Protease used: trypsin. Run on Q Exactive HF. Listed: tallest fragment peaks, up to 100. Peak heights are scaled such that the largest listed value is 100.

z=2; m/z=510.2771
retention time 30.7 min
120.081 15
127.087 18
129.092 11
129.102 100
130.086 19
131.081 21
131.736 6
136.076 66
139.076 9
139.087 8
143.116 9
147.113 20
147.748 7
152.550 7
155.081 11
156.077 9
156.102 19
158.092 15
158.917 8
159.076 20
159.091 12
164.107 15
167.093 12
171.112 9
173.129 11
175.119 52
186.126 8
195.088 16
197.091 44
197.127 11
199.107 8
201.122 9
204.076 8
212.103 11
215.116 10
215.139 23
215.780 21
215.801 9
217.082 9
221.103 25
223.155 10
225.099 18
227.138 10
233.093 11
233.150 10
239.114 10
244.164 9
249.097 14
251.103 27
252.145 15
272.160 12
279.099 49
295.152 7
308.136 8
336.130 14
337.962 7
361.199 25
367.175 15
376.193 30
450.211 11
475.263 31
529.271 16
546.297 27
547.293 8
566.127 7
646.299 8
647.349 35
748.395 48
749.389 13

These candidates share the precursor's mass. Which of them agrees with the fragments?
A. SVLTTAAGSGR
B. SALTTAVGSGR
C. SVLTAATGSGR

B
How many b and y ions match? 2 for A, 8 for B and 2 for C.

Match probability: 99%
Labelled peaks:
175.119 → y1
376.193 → y4
475.263 → y5
546.297 → y6
647.349 → y7
748.395 → y8
159.076 → b2
272.160 → b3
158.092 → y1-NH3
215.116 → y2-NH3
529.271 → y6-NH3
131.081 → a2
244.164 → a3